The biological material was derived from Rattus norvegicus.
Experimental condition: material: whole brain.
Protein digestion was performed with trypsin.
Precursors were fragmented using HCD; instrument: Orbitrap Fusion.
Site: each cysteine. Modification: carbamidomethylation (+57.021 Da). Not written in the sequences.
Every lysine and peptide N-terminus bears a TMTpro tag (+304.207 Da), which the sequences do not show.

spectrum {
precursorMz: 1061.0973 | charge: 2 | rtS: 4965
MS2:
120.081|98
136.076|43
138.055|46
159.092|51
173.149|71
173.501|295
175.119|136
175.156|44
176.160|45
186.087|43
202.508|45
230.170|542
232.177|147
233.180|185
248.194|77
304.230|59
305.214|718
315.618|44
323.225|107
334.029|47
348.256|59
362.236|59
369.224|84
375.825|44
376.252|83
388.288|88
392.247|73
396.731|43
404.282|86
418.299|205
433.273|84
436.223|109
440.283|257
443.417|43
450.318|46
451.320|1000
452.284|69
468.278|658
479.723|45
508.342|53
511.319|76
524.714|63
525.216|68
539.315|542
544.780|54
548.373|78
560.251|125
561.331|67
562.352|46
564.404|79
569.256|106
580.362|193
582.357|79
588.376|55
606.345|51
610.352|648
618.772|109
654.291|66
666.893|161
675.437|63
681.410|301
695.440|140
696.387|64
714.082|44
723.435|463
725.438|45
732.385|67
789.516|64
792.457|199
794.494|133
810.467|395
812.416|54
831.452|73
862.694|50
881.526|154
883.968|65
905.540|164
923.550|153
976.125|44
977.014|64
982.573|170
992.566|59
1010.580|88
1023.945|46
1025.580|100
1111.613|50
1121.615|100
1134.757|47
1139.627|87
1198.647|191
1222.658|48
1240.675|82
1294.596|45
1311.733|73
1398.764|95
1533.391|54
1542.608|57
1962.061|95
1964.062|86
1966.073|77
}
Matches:
  YAALSLSETSLTEK (99%)
Chemical formula: C82[13C]14H159N17[15N]4O31
Mass error: -2.9 ppm
Matched intensity: 56%
Bond coverage: 13 of 13
Peak labels:
451.320	y1
305.214	cleaved tag
468.278	b1
610.352	b3
539.315	b2
723.435	b4
810.467	b5
681.410	y3
440.283	a1
792.457	b5-H2O
580.362	y2
1198.647	y8
982.573	y6
905.540	b6-H2O
881.526	y5
923.550	b6
695.440	a4
794.494	y4
1121.615	b8-H2O
1398.764	y10
1010.580	b7
1139.627	b8
1240.675	b9
582.357	a3
511.319	a2
1311.733	y9
992.566	b7-H2O
1111.613	y7
1222.658	b9-H2O
562.352	y2-H2O
136.076	Y immonium